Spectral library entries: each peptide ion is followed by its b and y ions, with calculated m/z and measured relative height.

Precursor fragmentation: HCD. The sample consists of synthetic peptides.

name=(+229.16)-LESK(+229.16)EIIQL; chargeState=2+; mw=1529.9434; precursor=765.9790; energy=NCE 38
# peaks
productMz=132.1019 | rel=1 | ann=y_1; productMz=260.1605 | rel=6 | ann=y_2; productMz=343.2543 | rel=14 | ann=b_1; productMz=373.2445 | rel=2 | ann=y_3;
productMz=458.7970 | rel=7 | ann=b_4^2; productMz=472.2969 | rel=15 | ann=b_2; productMz=523.3184 | rel=100 | ann=b_5^2; productMz=559.3289 | rel=4 | ann=b_3;
productMz=579.8604 | rel=97 | ann=b_6^2; productMz=636.4024 | rel=72 | ann=b_7^2; productMz=700.4317 | rel=49 | ann=b_8^2; productMz=916.5868 | rel=2 | ann=b_4;
productMz=972.6291 | rel=2 | ann=y_6; productMz=1045.6294 | rel=9 | ann=b_5; productMz=1059.6611 | rel=5 | ann=y_7; productMz=1158.7135 | rel=7 | ann=b_6;
productMz=1188.7037 | rel=5 | ann=y_8; productMz=1271.7975 | rel=4 | ann=b_7
//

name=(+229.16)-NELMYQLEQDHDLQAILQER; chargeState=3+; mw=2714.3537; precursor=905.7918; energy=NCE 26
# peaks
productMz=175.1190 | rel=50 | ann=y_1; productMz=545.3042 | rel=50 | ann=y_4; productMz=611.8306 | rel=100 | ann=y_10^2; productMz=717.3802 | rel=50 | ann=b_4;
productMz=729.4254 | rel=50 | ann=y_6; productMz=873.4037 | rel=100 | ann=b_12^2
//

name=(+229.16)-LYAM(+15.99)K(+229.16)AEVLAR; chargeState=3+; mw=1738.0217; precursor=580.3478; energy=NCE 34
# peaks
productMz=175.1190 | rel=100 | ann=y_1; productMz=246.1561 | rel=8 | ann=y_2; productMz=343.2543 | rel=44 | ann=b_1; productMz=359.2401 | rel=5 | ann=y_3;
productMz=458.3085 | rel=36 | ann=y_4; productMz=506.3176 | rel=14 | ann=b_2; productMz=508.3267 | rel=16 | ann=y_7^2; productMz=541.3276 | rel=17 | ann=b_5^2;
productMz=576.8462 | rel=14 | ann=b_6^2; productMz=577.3547 | rel=20 | ann=b_3; productMz=581.8444 | rel=5 | ann=y_8^2; productMz=587.3511 | rel=7 | ann=y_5;
productMz=617.3630 | rel=7 | ann=y_9^2; productMz=641.3675 | rel=55 | ann=b_7^2; productMz=658.3882 | rel=15 | ann=y_6; productMz=690.9017 | rel=32 | ann=b_8^2;
productMz=698.8947 | rel=24 | ann=y_10^2; productMz=747.4437 | rel=27 | ann=b_9^2; productMz=782.9623 | rel=21 | ann=b_10^2
//

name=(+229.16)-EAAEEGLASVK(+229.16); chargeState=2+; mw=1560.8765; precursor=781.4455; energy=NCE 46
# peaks
productMz=359.2128 | rel=100 | ann=b_1; productMz=376.2757 | rel=49 | ann=y_1; productMz=430.2499 | rel=74 | ann=b_2; productMz=475.3441 | rel=13 | ann=y_2;
productMz=501.2870 | rel=50 | ann=b_3; productMz=562.3762 | rel=18 | ann=y_3; productMz=602.3428 | rel=19 | ann=y_10^2; productMz=630.3297 | rel=47 | ann=b_4;
productMz=633.4133 | rel=14 | ann=y_4; productMz=746.4974 | rel=3 | ann=y_5; productMz=759.3722 | rel=30 | ann=b_5; productMz=803.5188 | rel=4 | ann=y_6;
productMz=816.3937 | rel=52 | ann=b_6; productMz=929.4777 | rel=15 | ann=b_7; productMz=932.5614 | rel=1 | ann=y_7; productMz=1000.5148 | rel=6 | ann=b_8;
productMz=1087.5469 | rel=2 | ann=b_9
//

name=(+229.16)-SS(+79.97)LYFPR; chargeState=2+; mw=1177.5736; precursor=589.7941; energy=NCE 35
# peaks
productMz=175.1190 | rel=36 | ann=y_1; productMz=272.1717 | rel=100 | ann=y_2; productMz=317.2022 | rel=23 | ann=b_1; productMz=419.2401 | rel=50 | ann=y_3;
productMz=484.2006 | rel=13 | ann=b_2; productMz=582.3035 | rel=26 | ann=y_4; productMz=597.2847 | rel=8 | ann=b_3; productMz=695.3875 | rel=41 | ann=y_5;
productMz=760.3480 | rel=32 | ann=b_4; productMz=907.4164 | rel=25 | ann=b_5
//

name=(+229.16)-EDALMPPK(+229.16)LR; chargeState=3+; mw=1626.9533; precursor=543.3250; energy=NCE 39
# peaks
productMz=175.1190 | rel=55 | ann=y_1; productMz=288.2030 | rel=4 | ann=y_2; productMz=359.2128 | rel=12 | ann=b_1; productMz=420.2869 | rel=65 | ann=y_5^2;
productMz=474.2397 | rel=60 | ann=b_2; productMz=485.8071 | rel=15 | ann=y_6^2; productMz=542.3491 | rel=5 | ann=y_7^2; productMz=545.2769 | rel=68 | ann=b_3;
productMz=577.8677 | rel=43 | ann=y_8^2; productMz=635.3812 | rel=15 | ann=y_9^2; productMz=658.3609 | rel=100 | ann=b_4; productMz=670.8860 | rel=18 | ann=b_8^2;
productMz=727.4281 | rel=17 | ann=b_9^2; productMz=742.5137 | rel=17 | ann=y_4; productMz=789.4014 | rel=43 | ann=b_5; productMz=839.5665 | rel=62 | ann=y_5;
productMz=970.6069 | rel=10 | ann=y_6; productMz=1083.6910 | rel=4 | ann=y_7; productMz=1269.7550 | rel=2 | ann=y_9
//

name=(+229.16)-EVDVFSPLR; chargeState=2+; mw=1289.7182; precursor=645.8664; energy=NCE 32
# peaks
productMz=175.1190 | rel=55 | ann=y_1; productMz=359.2128 | rel=33 | ann=b_1; productMz=385.2558 | rel=10 | ann=y_3; productMz=458.2812 | rel=13 | ann=b_2;
productMz=472.2878 | rel=7 | ann=y_4; productMz=573.3082 | rel=100 | ann=b_3; productMz=619.3562 | rel=10 | ann=y_5; productMz=672.3766 | rel=33 | ann=b_4;
productMz=718.4246 | rel=87 | ann=y_6; productMz=819.4450 | rel=27 | ann=b_5; productMz=833.4516 | rel=17 | ann=y_7; productMz=906.4770 | rel=51 | ann=b_6;
productMz=932.5200 | rel=25 | ann=y_8; productMz=1003.5298 | rel=3 | ann=b_7; productMz=1116.6139 | rel=19 | ann=b_8
//

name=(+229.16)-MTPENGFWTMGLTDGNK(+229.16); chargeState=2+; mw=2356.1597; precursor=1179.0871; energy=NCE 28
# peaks
productMz=361.2107 | rel=25 | ann=b_1; productMz=376.2757 | rel=12 | ann=y_1; productMz=462.2584 | rel=58 | ann=b_2; productMz=490.3187 | rel=5 | ann=y_2;
productMz=547.3401 | rel=100 | ann=y_3; productMz=662.3671 | rel=14 | ann=y_4; productMz=688.3537 | rel=15 | ann=b_4; productMz=763.4147 | rel=18 | ann=y_5;
productMz=802.3967 | rel=11 | ann=b_5; productMz=859.4181 | rel=8 | ann=b_6; productMz=876.4988 | rel=6 | ann=y_6; productMz=933.5203 | rel=26 | ann=y_7;
productMz=948.4616 | rel=18 | ann=y_15^2; productMz=998.9854 | rel=9 | ann=y_16^2; productMz=1006.4865 | rel=15 | ann=b_7; productMz=1064.5608 | rel=17 | ann=y_8;
productMz=1165.6084 | rel=18 | ann=y_9; productMz=1192.5658 | rel=12 | ann=b_8; productMz=1293.6135 | rel=8 | ann=b_9; productMz=1351.6877 | rel=12 | ann=y_10;
productMz=1424.6541 | rel=8 | ann=b_10; productMz=1555.7776 | rel=6 | ann=y_12; productMz=1594.7595 | rel=3 | ann=b_12; productMz=1669.8206 | rel=5 | ann=y_13;
productMz=1810.8341 | rel=14 | ann=b_14; productMz=1895.9159 | rel=8 | ann=y_15
//

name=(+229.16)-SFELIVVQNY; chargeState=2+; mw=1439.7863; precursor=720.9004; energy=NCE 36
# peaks
productMz=182.0812 | rel=8 | ann=y_1; productMz=296.1241 | rel=6 | ann=y_2; productMz=317.2022 | rel=3 | ann=b_1; productMz=464.2707 | rel=3 | ann=b_2;
productMz=593.3132 | rel=36 | ann=b_3; productMz=706.3973 | rel=94 | ann=b_4; productMz=819.4814 | rel=100 | ann=b_5; productMz=918.5498 | rel=51 | ann=b_6;
productMz=1017.6182 | rel=10 | ann=b_7; productMz=1145.6768 | rel=1 | ann=b_8
//

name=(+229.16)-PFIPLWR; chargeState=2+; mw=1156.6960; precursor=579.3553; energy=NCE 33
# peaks
productMz=175.1190 | rel=71 | ann=y_1; productMz=361.1983 | rel=5 | ann=y_2; productMz=474.2823 | rel=31 | ann=y_3; productMz=571.3351 | rel=39 | ann=y_4;
productMz=587.3754 | rel=100 | ann=b_3; productMz=684.4191 | rel=14 | ann=y_5; productMz=797.5123 | rel=62 | ann=b_5; productMz=831.4875 | rel=10 | ann=y_6;
productMz=983.5916 | rel=16 | ann=b_6
//